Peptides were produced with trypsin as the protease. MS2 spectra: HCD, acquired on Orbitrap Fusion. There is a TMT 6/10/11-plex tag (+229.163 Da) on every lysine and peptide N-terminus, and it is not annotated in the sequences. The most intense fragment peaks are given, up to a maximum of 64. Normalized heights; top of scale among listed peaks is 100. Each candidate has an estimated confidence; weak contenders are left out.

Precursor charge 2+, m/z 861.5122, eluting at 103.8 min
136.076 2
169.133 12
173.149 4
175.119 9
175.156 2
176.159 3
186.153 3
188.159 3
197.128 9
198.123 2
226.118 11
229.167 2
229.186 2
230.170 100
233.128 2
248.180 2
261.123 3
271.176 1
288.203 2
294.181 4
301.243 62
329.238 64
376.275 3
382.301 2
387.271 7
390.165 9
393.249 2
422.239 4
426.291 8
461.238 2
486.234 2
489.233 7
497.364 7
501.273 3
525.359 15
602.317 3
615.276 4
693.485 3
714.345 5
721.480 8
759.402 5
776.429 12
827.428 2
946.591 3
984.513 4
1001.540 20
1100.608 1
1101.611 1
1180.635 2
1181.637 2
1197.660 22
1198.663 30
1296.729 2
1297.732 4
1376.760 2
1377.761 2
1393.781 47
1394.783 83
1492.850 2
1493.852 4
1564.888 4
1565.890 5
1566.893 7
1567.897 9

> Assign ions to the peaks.
175.12 [y1+ +R]; 288.20 [y2+ +I]; 387.27 [y3+ +V]; 776.43 [y6+ +PYE]; 1001.54 [y8+ +PQ]; 501.27 [y8++]; 1100.61 [y9+ +V]; 1197.66 [y10+ +P]; 1296.73 [y11+ +V]; 1393.78 [y12+ +P]; 329.24 [b1+ +V]; 426.29 [b2+ +P]; 525.36 [b3+ +V]; 721.48 [b5+ +PV]; 946.59 [b7+ +PQ]; 271.18 [y2-NH3+]; 759.40 [y6-NH3+]; 984.51 [y8-NH3+]; 1180.64 [y10-NH3+]; 1376.76 [y12-NH3+]; 301.24 [a1+]; 497.36 [a3+]; 693.49 [a5+]; 169.13 [int(PV-CO)]; 197.13 [int(PV)]; 198.12 [int(PQ-CO)]; 226.12 [int(PQ)]; 233.13 [int(PY-CO)]; 261.12 [int(PY)]; 294.18 [int(PVP)]; 390.17 [int(PYE)]; 393.25 [int(PVPV)]; 422.24 [int(PVPQ)]; 486.23 [int(PQPY)]; 489.23 [int(PYEV)]; 602.32 [int(PYEVI)]; 615.28 [int(PQPYE)]; 714.35 [int(PQPYEV)]; 136.08 [imm. Y]; 230.17 [intact tag]; 1101.61 [y9+ iso1]; 1181.64 [y10-NH3+ iso1]; 1198.66 [y10+ iso1]; 1297.73 [y11+ iso1]; 1377.76 [y12-NH3+ iso1]

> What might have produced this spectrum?
VPVPVPQPYEVIR
Certainty: 0.99

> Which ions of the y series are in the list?
y1, y2, y3, y6, y8, y9, y10, y11 and y12.

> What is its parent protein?
HL02234p (Vajk3, Q9V3Z9), residues 170 to 182.